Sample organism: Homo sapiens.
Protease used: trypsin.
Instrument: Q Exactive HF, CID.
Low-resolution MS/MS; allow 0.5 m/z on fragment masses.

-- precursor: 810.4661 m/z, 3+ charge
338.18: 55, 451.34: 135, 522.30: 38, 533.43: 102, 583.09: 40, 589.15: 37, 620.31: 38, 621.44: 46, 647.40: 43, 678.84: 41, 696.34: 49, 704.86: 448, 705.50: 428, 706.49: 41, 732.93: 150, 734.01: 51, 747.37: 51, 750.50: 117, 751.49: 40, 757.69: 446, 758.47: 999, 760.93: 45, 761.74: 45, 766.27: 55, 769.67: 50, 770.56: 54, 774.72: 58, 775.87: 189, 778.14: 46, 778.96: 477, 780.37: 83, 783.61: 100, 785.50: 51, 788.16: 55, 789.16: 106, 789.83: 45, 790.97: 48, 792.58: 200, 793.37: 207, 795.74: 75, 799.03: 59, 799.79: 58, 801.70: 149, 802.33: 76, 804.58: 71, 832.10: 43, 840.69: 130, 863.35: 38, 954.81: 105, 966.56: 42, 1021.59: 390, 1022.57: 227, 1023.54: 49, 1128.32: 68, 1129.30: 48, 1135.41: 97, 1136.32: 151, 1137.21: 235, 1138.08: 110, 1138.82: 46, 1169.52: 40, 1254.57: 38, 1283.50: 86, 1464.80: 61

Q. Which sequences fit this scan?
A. [TMTpro]-RK[TMTpro]GDEVDGVDEVAK[TMTpro]
How sure: almost certain

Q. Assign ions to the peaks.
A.
ion	m/z
b(7)++	704.86
y(7)	1021.59
y(7) 13C	1022.57
y(1)	451.34
b(10)++	840.69
y(4)	750.50
b(12)++	954.81
b(4)++	533.43
precursor-H2O+++	804.58
y(3)	621.44
b(6)++	647.40
y(4) 13C	751.49
y(2)	522.30

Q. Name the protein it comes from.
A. Poly [ADP-ribose] polymerase 1 (PARP1, P09874), residues 208 to 221.